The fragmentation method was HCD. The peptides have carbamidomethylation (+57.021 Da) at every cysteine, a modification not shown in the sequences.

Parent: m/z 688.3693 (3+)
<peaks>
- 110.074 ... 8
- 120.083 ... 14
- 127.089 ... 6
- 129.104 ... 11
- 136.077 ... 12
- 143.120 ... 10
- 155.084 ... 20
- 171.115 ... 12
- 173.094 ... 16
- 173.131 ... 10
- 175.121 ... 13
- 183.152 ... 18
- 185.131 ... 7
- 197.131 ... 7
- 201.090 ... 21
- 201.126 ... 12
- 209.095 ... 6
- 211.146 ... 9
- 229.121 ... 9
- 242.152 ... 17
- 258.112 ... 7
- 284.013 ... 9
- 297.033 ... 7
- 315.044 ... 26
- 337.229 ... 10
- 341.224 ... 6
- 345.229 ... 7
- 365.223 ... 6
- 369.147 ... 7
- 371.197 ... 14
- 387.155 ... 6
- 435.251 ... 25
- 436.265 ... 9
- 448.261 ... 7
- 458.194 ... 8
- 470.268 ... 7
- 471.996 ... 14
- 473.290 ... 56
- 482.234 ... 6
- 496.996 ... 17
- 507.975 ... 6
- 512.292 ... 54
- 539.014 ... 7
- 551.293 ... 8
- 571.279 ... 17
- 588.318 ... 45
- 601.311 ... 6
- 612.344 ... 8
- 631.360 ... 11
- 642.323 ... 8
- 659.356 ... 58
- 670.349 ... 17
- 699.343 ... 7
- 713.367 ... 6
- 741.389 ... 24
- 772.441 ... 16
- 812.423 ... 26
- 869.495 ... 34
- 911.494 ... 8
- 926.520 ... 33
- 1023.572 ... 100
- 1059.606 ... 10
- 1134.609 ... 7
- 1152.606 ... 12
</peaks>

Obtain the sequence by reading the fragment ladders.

The precursor's neutral mass is 2062.086 Da, given m/z 688.3693 and charge 3+.

y ions in order from the C-terminus, measured from water plus a proton (19.018):
y1 175.121: +156.103 = R
y3 345.229: +170.108 = a gap consistent with A + V, or G + L/I
y ion 473.290: +128.061 = a gap consistent with Q, or A + G
y ion 588.318: +115.028 = D
y ion 659.356: +71.038 = A
y ion 772.441: +113.085 = L/I
y ion 869.495: +97.054 = P
y ion 926.520: +57.025 = G
y ion 1023.572: +97.052 = P
y ion 1152.606: +129.034 = E
Gap from the last y ion to MH+: 910.49 = a stretch that the mass alone does not identify

With a proton (1.007) as the starting point, the b ladder from the N-terminus reads:
b2 201.090: +200.083 = a gap consistent with A + E
b ion 387.155: +186.065 = a gap consistent with W, or A + D, or E + G
b ion 458.194: +71.039 = A
b ion 571.279: +113.085 = L/I
b ion 670.349: +99.070 = V
b ion 741.389: +71.040 = A
b ion 812.423: +71.034 = A
b ion 911.494: +99.071 = V

Partial sequence: {200.083}{186.065}ALVAAVEPGPLAD{128.061}{170.108}R. I and L are not distinguished.

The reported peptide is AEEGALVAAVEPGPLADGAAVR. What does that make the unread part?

AE accounts for the 200.083 gap (calc. 200.080).
EG accounts for the 186.065 gap (calc. 186.064).
GA accounts for the 128.061 gap (calc. 128.059).
AV accounts for the 170.108 gap (calc. 170.106).
The peptide's calculated mass is 2062.069 Da.

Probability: 0.99
Fragment matches:
127.09 → internal-PG-CO
143.12 → internal-VA-CO
155.08 → internal-PG
171.12 → internal-VA
173.09 → a2
175.12 → y1
183.15 → internal-PL-CO
185.13 → internal-AL
201.09 → b2
201.13 → internal-VE-CO
211.15 → internal-PL
229.12 → internal-VE
242.15 → internal-GAL
258.11 → internal-EGA
341.22 → internal-GALV
345.23 → y3
365.22 → internal-PGPL
369.15 → b4-H2O
371.20 → internal-EGAL
387.16 → b4
435.25 → y9 2+
436.27 → internal-PGPLA
458.19 → b5
473.29 → y5
512.29 → y11 2+
551.29 → internal-PGPLAD
571.28 → b6
588.32 → y6
642.32 → y7-NH3
659.36 → y7
670.35 → b7
741.39 → b8
772.44 → y8
812.42 → b9
869.50 → y9
911.49 → b10
926.52 → y10
1023.57 → y11
1134.61 → y12-H2O
1152.61 → y12